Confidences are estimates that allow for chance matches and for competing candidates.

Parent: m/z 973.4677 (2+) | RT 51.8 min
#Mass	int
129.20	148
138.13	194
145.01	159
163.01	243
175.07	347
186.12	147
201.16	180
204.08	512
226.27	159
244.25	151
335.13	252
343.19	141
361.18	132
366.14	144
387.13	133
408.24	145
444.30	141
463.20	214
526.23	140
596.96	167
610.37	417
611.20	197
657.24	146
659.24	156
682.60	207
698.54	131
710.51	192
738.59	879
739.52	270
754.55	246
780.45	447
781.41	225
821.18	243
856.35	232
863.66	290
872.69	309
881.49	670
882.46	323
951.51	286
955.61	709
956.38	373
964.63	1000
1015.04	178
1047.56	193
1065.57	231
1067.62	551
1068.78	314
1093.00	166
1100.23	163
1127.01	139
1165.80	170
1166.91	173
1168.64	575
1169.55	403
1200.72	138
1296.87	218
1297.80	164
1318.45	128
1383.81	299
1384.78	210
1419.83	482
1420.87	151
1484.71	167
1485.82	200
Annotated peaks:
964.63  prec-H2O^2
881.49  y7
1168.64  y10
1067.62  y9
780.45  y6
610.37  y4
1169.55  y10 13C
175.07  a2 or y1
882.46  y7 13C
1068.78  y9 13C
872.69  y16^2
1383.81  y12
335.13  y2
1065.57  b11
781.41  y6 13C
463.20  y3
1384.78  y12 13C
611.20  y4 13C
1047.56  b11-H2O
1484.71  y13
444.30  b5-H2O
343.19  b4-H2O
361.18  b4
Likeliest peptide: TTTGTTSQTSVTGLFQC(cam)R
Chance of being right: 0.99
Molecular formula: C79H132N24O31S
Calculated monoisotopic mass: 1944.9211 Da
Precursor error: -0.1 ppm
Explained intensity: 45%
Bond coverage: 11 of 17

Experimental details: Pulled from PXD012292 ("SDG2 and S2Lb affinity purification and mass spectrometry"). The sample was prepared from Arabidopsis thaliana. Recorded for this sample: material: seedlings; time: 10 days old. Cleavage enzyme: trypsin. MS instrument: Orbitrap Fusion. Expect fragment mass errors of up to 0.5 m/z.